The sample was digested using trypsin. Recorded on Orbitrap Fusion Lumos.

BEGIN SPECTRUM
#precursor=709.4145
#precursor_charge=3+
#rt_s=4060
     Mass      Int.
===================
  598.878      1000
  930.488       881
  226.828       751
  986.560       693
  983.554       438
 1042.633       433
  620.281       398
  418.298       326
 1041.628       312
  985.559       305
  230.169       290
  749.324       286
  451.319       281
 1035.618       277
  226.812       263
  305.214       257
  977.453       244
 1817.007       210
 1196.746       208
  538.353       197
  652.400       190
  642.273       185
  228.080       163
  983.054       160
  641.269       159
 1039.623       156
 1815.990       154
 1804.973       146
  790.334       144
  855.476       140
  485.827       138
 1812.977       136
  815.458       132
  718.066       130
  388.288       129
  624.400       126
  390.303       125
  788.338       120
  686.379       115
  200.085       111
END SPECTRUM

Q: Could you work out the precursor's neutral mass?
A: The neutral mass is 2125.222 Da, from (m/z − 1.00728) × 3.

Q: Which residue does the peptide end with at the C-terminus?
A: Lysine, i.e. K.

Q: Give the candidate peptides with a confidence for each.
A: (tmtpro)-LSFYDPEK(tmtpro)SK(tmtpro)
Probability: 0.99
Other contenders: none found

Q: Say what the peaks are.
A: 305.214 is cleaved tag; 390.303 is a1; 418.298 is b1; 451.319 is y1; 485.827 is y3^2; 538.353 is y2; 598.878 is y5^2; 624.400 is a3; 652.400 is b3; 815.458 is b4; 930.488 is b5; 1196.746 is y5

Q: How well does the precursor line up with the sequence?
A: theoretical_mz=709.4153; error=-1.1 ppm.

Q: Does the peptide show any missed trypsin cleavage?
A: The peptide has 1, after K8.

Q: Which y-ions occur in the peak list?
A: y1, y2, y3 and y5.

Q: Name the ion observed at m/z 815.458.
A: m/z 815.458, ion b4, the first 4 residues (LSFY), charge 1+.